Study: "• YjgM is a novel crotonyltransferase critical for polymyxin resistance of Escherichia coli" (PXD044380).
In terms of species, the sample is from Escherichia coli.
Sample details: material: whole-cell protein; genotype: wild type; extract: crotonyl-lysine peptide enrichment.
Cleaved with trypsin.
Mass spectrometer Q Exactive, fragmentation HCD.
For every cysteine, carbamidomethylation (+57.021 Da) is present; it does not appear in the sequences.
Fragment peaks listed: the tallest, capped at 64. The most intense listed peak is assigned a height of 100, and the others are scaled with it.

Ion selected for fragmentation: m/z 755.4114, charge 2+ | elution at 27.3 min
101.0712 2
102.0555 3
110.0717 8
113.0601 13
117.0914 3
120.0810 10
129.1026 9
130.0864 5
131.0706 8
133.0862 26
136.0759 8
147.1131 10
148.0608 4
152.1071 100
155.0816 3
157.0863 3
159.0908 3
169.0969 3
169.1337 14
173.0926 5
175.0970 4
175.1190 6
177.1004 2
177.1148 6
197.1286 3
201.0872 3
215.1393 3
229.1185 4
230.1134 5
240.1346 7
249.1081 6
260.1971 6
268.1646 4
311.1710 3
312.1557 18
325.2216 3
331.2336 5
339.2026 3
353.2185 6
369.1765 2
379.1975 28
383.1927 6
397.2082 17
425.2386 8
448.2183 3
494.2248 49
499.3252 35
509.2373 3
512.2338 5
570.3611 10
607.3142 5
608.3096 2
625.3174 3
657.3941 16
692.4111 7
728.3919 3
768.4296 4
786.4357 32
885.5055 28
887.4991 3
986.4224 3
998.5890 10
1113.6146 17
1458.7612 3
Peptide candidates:
  EAK(+68.03)DLVESAPAALK (confident)
Formula: C67H112N16O23
Calculated mass: 1508.8086 Da
Error: -0.2 ppm
Explained intensity: 57%
Bond coverage: 11 of 13
Protein: Large ribosomal subunit protein bL12 (rplL, P0A7K4)
Organism: Escherichia coli
Neutral mass: 1508.808 Da
Stretches of unproven order: E1-A2, P10-A11
Peak annotations: 102.0555 a(1); 129.1026 y(1)-H2O; 130.0864 y(1)-NH3; 147.1131 y(1); 169.0969 int. AP; 173.0926 a(2); 201.0872 b(2); 229.1185 int. DL; 240.1346 int. APA; 260.1971 y(2); 268.1646 int. AK(+68.03); 311.1710 int. APAA; 312.1557 int. K(+68.03)D; 331.2336 y(3); 353.2185 int. PAAL; 379.1975 b(3)-H2O; 383.1927 int. AK(+68.03)D; 397.2082 b(3); 425.2386 int. K(+68.03)DL; 494.2248 b(4)-H2O; 499.3252 y(5); 512.2338 b(4); 570.3611 y(6); 607.3142 b(5)-H2O; 625.3174 b(5); 657.3941 y(7); 768.4296 y(8)-H2O; 786.4357 y(8); 885.5055 y(9); 998.5890 y(10); 1113.6146 y(11)